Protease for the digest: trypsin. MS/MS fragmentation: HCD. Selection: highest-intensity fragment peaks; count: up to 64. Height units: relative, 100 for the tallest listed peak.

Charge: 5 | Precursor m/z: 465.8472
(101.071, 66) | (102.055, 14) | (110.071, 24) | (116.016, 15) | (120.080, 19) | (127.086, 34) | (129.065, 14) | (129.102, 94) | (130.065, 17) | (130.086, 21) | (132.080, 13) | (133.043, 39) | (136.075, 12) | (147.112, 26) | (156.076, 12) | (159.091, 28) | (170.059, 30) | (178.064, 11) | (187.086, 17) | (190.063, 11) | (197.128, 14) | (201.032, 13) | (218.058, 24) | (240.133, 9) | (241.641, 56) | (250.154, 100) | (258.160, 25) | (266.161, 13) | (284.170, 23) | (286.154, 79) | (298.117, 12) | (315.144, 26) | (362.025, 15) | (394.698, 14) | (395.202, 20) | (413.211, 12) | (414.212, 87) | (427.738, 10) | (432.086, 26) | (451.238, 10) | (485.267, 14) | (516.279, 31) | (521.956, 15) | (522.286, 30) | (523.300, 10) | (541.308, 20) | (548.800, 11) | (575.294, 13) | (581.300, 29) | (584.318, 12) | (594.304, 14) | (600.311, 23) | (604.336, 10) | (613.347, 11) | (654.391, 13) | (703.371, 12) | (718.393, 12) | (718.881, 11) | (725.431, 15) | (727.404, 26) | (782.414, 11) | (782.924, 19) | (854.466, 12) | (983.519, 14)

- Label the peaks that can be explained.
  y1 +K 147.112
y2 +H 284.170
y3 +E 413.211
y4 +K 541.308
y5 +L 654.391
y6 +A 725.431
y7 +E 854.466
y7++ 427.738
y8 +E 983.519
y9++ +L 548.800
y12++ +TQK 727.404
y12+++ 485.267
y14+++ +C(cam)Q 581.300
y15+++ +G 600.311
b2 +VW 286.154
b3 +Q 414.212
b5 +IG 584.318
y1-H2O 129.102
y1-NH3 130.086
y2-H2O 266.161
y3-H2O 395.202
y4-H2O 523.300
y10-NH3++ 604.336
y12-H2O++ 718.393
y12-NH3++ 718.881
y13-NH3++ 782.924
a2 258.160
int(GC(cam)-CO) 190.063
int(GC(cam)) 218.058
int(WQ) 315.144
imm(Q) 101.071
imm(E) 102.055
imm(H) 110.071
imm(C(cam)) 133.043
imm(W) 159.091

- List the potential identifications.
  VWQIGC(cam)QTQKLEEALKEHK
Confidence in the match: 99%

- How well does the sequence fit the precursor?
  Theoretical m/z = 465.8462, thus error = +2.1 ppm.